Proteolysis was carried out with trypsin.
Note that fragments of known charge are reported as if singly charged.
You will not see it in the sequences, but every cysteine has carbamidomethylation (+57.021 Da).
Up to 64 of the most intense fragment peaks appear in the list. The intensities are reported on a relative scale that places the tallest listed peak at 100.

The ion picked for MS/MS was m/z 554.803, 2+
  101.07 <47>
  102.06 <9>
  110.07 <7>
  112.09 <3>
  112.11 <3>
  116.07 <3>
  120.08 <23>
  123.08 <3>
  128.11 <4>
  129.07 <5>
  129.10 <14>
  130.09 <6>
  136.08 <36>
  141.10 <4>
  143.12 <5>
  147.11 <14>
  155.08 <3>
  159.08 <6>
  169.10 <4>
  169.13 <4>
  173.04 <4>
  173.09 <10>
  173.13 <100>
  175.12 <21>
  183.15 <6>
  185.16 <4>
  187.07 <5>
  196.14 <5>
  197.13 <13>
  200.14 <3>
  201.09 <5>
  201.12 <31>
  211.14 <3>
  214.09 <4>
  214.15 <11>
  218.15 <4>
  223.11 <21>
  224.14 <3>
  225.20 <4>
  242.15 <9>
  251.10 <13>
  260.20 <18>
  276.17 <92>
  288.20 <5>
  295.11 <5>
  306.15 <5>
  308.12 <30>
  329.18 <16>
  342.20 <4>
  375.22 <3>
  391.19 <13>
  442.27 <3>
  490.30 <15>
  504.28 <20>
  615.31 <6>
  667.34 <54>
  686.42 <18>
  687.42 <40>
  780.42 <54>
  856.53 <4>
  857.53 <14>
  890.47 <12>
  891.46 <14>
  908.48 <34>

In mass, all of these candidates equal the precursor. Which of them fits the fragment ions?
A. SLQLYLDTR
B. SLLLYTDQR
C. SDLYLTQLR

A, SLQLYLDTR. The matched b and y ions number 10 for A, 3 for B and 2 for C.

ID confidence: very high
Assignments: 175.12 y1, 276.17 y2, 391.19 y3, 504.28 y4, 667.34 y5, 780.42 y6, 908.48 y7, 201.12 b2, 329.18 b3, 442.27 b4, 890.47 y7-H2O, 891.46 y7-NH3, 173.13 a2, 214.15 int(LQ-CO), 242.15 int(LQ), 101.07 Q immonium, 112.09 R-NH3 immonium, 136.08 Y immonium